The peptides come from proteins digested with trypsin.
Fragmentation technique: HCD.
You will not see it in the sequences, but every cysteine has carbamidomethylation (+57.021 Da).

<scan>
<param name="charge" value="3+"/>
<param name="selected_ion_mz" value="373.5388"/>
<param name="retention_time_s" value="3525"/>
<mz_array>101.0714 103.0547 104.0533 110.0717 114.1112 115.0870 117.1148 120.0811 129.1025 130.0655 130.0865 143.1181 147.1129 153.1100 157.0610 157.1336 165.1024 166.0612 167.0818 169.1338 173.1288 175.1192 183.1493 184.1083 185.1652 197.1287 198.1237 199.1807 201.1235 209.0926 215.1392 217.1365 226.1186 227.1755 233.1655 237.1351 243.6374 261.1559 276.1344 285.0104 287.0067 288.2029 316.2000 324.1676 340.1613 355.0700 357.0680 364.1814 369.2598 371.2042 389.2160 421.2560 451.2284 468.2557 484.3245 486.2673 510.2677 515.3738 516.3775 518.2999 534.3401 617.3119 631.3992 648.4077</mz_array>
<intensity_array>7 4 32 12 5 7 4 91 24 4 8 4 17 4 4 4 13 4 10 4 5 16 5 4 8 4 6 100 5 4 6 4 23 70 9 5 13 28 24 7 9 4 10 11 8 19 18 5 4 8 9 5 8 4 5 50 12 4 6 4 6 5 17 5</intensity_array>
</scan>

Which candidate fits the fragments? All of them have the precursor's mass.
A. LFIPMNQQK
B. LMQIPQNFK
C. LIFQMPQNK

Candidate C. Compare the matched b and y ions: 2 for A, 2 for B and 7 for C.

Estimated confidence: 99%
Fragment assignments: immonium Q at 101.0714, immonium M at 104.0533, immonium F at 120.0811, y1-H2O at 129.1025, y1-NH3 at 130.0865, y1 at 147.1129, int(PQ-CO) at 198.1237, a2 at 199.1807, int(PQ) at 226.1186, b2 at 227.1755, y4^2 at 243.6374, y2 at 261.1559, int(FQ) at 276.1344, int(PQN) at 340.1613, y3-H2O at 371.2042, y3 at 389.2160, y4-H2O at 468.2557, y4 at 486.2673, y5 at 617.3119